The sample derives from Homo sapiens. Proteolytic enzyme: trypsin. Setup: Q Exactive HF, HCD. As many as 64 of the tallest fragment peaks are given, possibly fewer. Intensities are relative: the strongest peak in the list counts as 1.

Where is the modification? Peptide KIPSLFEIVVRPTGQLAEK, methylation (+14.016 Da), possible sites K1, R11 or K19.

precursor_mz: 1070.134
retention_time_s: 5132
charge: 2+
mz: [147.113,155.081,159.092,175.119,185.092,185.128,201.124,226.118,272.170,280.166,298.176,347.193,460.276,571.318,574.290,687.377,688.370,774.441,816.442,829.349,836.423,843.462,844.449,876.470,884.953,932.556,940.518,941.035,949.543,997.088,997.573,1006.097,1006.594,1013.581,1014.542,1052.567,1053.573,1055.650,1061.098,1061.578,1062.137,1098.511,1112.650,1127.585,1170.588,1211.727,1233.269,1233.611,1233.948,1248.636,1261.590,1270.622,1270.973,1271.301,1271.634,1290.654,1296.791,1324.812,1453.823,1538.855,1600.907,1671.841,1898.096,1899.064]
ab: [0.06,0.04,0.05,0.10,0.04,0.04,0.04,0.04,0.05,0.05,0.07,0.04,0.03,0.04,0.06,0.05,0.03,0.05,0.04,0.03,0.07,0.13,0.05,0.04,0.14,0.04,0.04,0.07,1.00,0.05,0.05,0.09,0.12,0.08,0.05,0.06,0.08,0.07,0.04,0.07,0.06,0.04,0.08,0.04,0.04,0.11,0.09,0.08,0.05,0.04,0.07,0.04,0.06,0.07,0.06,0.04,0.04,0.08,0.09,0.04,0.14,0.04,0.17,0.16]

Agreement with y1 at 147.113, y3 at 347.193 and y8 at 843.462 is found for R11 but not for K19. A fit to y17^2 at 949.543, y14 at 1600.907 and y17 at 1898.096 is obtained with R11 and not with K1. The site turns out to be R11: KIPSLFEIVVR(me)PTGQLAEK.

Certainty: probable
Interpreted peaks:
* 147.113 = y1
* 185.092 = int(PS)
* 185.128 = int(LA)
* 201.124 = int(SL)
* 280.166 = int(IPS-H2O)
* 298.176 = int(IPS)
* 347.193 = y3
* 460.276 = y4
* 571.318 = y5-NH3
* 574.290 = int(PSLFE)
* 687.377 = int(PSLFEI)
* 843.462 = y8
* 932.556 = b17^2
* 940.518 = y17-H2O^2
* 941.035 = y17-NH3^2
* 949.543 = y17^2
* 997.088 = b18^2
* 997.573 = y18-NH3^2
* 1006.097 = y18^2
* 1006.594 = y18^2+i
* 1013.581 = y9
* 1112.650 = y10
* 1211.727 = y11
* 1296.791 = b11
* 1324.812 = y12
* 1453.823 = y13
* 1600.907 = y14
* 1898.096 = y17